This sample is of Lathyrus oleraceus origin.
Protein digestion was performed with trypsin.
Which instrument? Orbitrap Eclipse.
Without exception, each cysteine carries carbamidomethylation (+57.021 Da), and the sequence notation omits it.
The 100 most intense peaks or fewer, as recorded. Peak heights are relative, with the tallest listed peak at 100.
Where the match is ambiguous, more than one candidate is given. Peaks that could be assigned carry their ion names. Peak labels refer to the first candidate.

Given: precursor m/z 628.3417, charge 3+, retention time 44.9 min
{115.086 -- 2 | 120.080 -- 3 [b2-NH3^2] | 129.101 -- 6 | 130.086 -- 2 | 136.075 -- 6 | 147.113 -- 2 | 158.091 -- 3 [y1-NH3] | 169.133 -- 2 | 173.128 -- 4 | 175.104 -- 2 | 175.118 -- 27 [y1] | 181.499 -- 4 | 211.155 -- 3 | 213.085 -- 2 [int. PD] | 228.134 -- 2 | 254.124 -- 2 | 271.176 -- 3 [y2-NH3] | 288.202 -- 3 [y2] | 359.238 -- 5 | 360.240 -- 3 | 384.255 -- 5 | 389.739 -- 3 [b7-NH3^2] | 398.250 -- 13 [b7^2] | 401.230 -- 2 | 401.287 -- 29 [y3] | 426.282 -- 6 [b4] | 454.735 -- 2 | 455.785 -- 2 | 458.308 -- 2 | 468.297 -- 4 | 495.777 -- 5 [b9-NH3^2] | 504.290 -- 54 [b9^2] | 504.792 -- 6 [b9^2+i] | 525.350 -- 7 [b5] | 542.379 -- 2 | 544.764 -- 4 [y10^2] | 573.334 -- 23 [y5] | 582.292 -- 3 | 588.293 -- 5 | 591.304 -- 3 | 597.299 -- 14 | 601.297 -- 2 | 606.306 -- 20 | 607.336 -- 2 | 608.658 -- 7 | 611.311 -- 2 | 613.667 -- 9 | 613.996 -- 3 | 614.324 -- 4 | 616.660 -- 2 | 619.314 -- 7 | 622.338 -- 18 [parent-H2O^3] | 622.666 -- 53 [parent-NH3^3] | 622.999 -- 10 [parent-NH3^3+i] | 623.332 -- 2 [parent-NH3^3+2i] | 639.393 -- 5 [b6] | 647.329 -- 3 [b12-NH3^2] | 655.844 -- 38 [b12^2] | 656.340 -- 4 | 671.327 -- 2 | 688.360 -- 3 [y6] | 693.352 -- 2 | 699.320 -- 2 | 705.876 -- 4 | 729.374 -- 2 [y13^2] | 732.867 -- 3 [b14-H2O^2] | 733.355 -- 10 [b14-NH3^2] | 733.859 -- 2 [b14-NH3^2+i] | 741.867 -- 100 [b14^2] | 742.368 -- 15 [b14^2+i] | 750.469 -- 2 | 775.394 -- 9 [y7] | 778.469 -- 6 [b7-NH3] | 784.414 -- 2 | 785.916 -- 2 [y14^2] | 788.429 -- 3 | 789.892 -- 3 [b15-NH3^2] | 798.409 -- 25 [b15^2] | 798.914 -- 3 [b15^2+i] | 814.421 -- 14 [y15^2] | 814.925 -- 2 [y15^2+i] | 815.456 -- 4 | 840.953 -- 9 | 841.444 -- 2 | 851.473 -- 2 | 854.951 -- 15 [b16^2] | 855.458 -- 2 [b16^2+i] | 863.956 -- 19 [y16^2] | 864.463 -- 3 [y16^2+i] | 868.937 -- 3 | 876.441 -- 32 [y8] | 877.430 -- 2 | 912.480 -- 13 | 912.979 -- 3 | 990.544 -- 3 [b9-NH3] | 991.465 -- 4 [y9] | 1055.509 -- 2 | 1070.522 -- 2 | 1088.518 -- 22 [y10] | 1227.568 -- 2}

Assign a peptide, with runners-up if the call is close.
#1 RVGLVNRPDTSDGDLIR [high]

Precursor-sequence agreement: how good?
Calc. m/z 628.3413, error +0.6 ppm.

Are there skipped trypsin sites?
1 found, after R1.

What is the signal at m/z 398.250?
The peak at m/z 398.250 belongs to b7^2, i.e. the first 7 residues (RVGLVNR), charge 2+.

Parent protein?
ATP-dependent zinc metalloprotease FTSH 12 (KIW84_044279, A0A9D4XHG0, Pisum sativum), residues 859 to 875.